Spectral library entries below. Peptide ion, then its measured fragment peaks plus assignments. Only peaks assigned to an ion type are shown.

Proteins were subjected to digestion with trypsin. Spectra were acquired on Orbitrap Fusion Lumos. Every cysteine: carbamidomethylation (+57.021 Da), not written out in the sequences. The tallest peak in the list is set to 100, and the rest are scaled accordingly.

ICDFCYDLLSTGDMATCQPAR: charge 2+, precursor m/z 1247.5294
133.043	8% "immonium C(cam)"
136.076	3% "immonium Y"
175.119	12% "y1"
246.128	5% "a2"
246.155	4% "y2"
274.122	15% "b2"
276.065	18% "int(CD)"
296.105	3% "int(CY-CO)"
308.106	10% "int(FC)"
324.101	3% "int(CY)"
326.183	9% "y3-NH3"
343.207	25% "y3"
389.148	31% "b3"
423.132	29% "int(CDF)"
439.127	17% "int(CYD)"
454.239	4% "y4-NH3"
471.264	5% "y4"
508.222	7% "a4"
536.221	7% "b4"
552.214	5% "int(CYDL)"
583.167	9% "int(CDFC)"
614.274	3% "y5-NH3"
631.301	11% "y5"
732.345	14% "y6"
803.386	14% "y7"
917.409	3% "y8-NH3"
934.420	59% "y8"
974.335	14% "b7"
1049.454	6% "y9"
1087.412	6% "b8"
1106.474	34% "y10"
1207.516	36% "y11"
1276.560	5% "y12-H2O"
1294.546	100% "y12"
1389.618	4% "y13-H2O"
1407.635	48% "y13"
1635.750	15% "y15"
1798.793	12% "y16"
Estimated confidence: confident, 99%

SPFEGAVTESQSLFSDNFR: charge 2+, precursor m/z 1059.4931
120.081	48% "immonium F"
157.097	33% "a2"
175.119	15% "y1"
185.092	32% "b2"
217.133	23% "int(PF-CO)"
245.127	18% "int(PF)"
249.122	5% "int(FE-CO)"
258.107	4% "int(EGA)"
277.118	8% "int(FE)"
311.169	4% "int(QSL-H2O)"
314.149	22% "b3-H2O"
322.187	5% "y2"
329.179	7% "int(QSL)"
332.160	25% "b3"
334.139	10% "int(FEG)"
374.170	27% "int(PFE)"
419.201	6% "y3-NH3"
431.193	9% "int(PFEG)"
433.207	4% "a4"
436.231	67% "y3"
443.192	4% "b4-H2O"
461.200	21% "b4"
500.217	8% "b5-H2O"
502.229	9% "int(PFEGA)"
518.225	12% "b5"
551.256	8% "y4"
561.268	23% "a6"
571.252	22% "b6-H2O"
589.261	31% "b6"
601.299	6% "int(PFEGAV)"
638.290	28% "y5"
660.334	6% "a7"
670.324	5% "b7-H2O"
688.332	5% "b7"
785.354	36% "y6"
898.441	19% "y7"
985.466	33% "y8"
1096.495	8% "y9-NH3"
1113.527	11% "y9"
1200.562	64% "y10"
1329.614	21% "y11"
1412.661	4% "y12-H2O"
1413.636	7% "y12-NH3"
1430.652	100% "y12"
1529.727	47% "y13"
1600.760	13% "y14"
1657.772	18% "y15"
Estimated confidence: confident, 99%

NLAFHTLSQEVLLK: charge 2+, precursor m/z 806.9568
110.071	21% "immonium H"
129.102	22% "y1-H2O"
130.086	18% "y1-NH3"
147.113	42% "y1"
200.139	51% "a2"
211.107	6% "b2-NH3"
228.134	73% "b2"
239.114	9% "int(HT)"
260.196	45% "y2"
282.144	8% "b3-NH3"
285.134	16% "int(FH)"
299.171	62% "b3"
345.140	6% "int(SQE)"
356.171	11% "int(AFH)"
373.280	27% "y3"
444.209	7% "int(SQEV)"
472.348	13% "y4"
555.301	14% "a5"
562.774	6% "b10-NH3^2"
583.294	17% "b5"
601.393	5% "y5"
657.878	6% "y11^2"
666.331	13% "b6-H2O"
684.346	23% "b6"
779.418	12% "b7-H2O"
797.433	11% "b7"
797.954	6% "prec-H2O^2"
816.478	27% "y7"
866.457	9% "b8-H2O"
884.464	7% "b8"
929.563	26% "y8"
994.515	7% "b9-H2O"
995.499	6% "b9-NH3"
1012.506	21% "b9"
1030.611	57% "y9"
1123.554	7% "b10-H2O"
1124.536	10% "b10-NH3"
1141.561	100% "b10"
1149.660	28% "y10-H2O"
1167.673	57% "y10"
1222.609	10% "b11-H2O"
1240.634	48% "b11"
1296.736	6% "y11-H2O"
1314.732	21% "y11"
1353.720	21% "b12"
1385.772	17% "y12"
1612.901	37% "prec"
Estimated confidence: confident, 99%

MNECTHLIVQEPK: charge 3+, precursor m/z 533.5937
101.070	5% "immonium Q"
104.053	82% "immonium M"
110.071	10% "immonium H"
129.102	15% "y1-H2O"
133.043	13% "immonium C(cam)"
147.112	10% "y1"
226.155	14% "y2-H2O"
228.134	5% "int(VQ)"
229.063	9% "b2-NH3"
234.090	18% "int(CT-CO)"
244.075	10% "int(CT-H2O)"
244.165	100% "y2"
246.091	13% "b2"
251.150	6% "int(HL)"
258.107	6% "int(QE)"
262.085	19% "int(CT)"
355.195	22% "y3-H2O"
373.210	5% "y3"
484.239	7% "y4-NH3"
501.263	14% "y4"
600.334	39% "y5"
713.418	48% "y6"
826.501	38% "y7"
963.564	13% "y8"
1064.615	36% "y9"
1207.624	6% "y10-NH3"
1224.640	36% "y10"
1226.577	5% "b10"
1335.674	27% "y11-H2O"
1353.680	25% "y11"
1450.695	55% "y12-NH3"
1467.724	99% "y12"
Estimated confidence: confident, 99%

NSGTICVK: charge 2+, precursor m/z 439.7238
117.066	13% "int(SG-CO)"
129.102	24% "y1-H2O"
130.086	21% "y1-NH3"
133.043	10% "immonium C(cam)"
145.060	12% "int(SG)"
147.113	44% "y1"
174.087	53% "a2"
202.082	33% "b2"
232.111	15% "int(CV-CO)"
246.181	23% "y2"
260.107	12% "int(CV)"
274.122	10% "int(IC)"
330.181	8% "y6-H2O^2"
375.168	7% "int(TIC)"
406.211	100% "y3"
432.189	8% "int(GTIC)"
455.219	7% "b5-H2O"
473.234	8% "b5"
519.296	54% "y4"
620.343	33% "y5"
659.349	9% "y6-H2O"
677.364	70% "y6"
746.386	7% "y7-H2O"
764.396	33% "y7"
Estimated confidence: confident, 99%

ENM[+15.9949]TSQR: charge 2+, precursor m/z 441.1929
175.118	37% "y1"
226.082	21% "b2-H2O"
286.153	30% "y2-NH3"
303.176	33% "y2"
390.209	100% "y3"
473.249	24% "y4-H2O"
491.258	56% "y4"
574.294	26% "y5-CH4SO"
638.299	25% "y5"
Estimated confidence: confident, 99%